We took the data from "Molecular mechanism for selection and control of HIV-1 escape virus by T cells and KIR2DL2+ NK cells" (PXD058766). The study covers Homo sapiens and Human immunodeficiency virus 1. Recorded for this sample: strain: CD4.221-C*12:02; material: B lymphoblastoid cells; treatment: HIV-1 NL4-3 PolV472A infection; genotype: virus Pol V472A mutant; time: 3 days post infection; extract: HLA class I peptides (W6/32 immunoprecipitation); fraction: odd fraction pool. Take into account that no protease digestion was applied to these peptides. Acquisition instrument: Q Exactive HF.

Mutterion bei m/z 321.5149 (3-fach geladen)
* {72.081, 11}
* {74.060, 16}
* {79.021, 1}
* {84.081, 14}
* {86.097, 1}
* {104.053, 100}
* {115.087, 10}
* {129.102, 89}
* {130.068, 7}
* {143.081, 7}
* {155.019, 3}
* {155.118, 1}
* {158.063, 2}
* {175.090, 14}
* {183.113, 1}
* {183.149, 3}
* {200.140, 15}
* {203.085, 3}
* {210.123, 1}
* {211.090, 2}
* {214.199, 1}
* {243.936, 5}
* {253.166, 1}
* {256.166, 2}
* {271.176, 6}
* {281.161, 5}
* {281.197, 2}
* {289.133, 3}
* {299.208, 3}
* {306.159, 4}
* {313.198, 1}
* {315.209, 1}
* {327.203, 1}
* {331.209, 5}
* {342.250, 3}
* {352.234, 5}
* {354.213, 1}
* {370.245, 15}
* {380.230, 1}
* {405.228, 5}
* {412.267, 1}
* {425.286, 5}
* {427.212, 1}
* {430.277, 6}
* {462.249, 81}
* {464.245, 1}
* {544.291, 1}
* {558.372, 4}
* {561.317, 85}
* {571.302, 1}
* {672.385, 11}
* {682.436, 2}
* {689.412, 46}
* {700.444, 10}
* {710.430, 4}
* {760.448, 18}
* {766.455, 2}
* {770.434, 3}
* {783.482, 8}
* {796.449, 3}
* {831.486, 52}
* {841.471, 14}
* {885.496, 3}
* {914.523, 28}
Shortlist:
1. MAAKVGVRM | 99%
Elemental formula: C40H75N13O10S2 | Theoretical neutral mass: 961.5201 Da | Precursor mass error: +2.8 ppm | Matched intensity: 68% | Bond coverage: 7 of 8 | Residues whose order the peaks leave open: R8-M9
Fragment ions: immonium V at 72.081, immonium K-NH3 at 84.081, immonium M at 104.053, internal-AA-CO at 115.087, internal-AA at 143.081, a2 at 175.090, internal-AK at 200.140, b2 at 203.085, internal-VGV at 256.166, internal-AAK at 271.176, y5²⁺ at 281.161, y2-NH3 at 289.133, internal-AKV at 299.208, y2 at 306.159, internal-GVR at 313.198, internal-AAKV at 370.245, y3 at 405.228, internal-VGVR at 412.267, y4 at 462.249, y5-NH3 at 544.291, y5 at 561.317, y6-NH3 at 672.385, y6 at 689.412, y7 at 760.448, b8-NH3 at 796.449, y8 at 831.486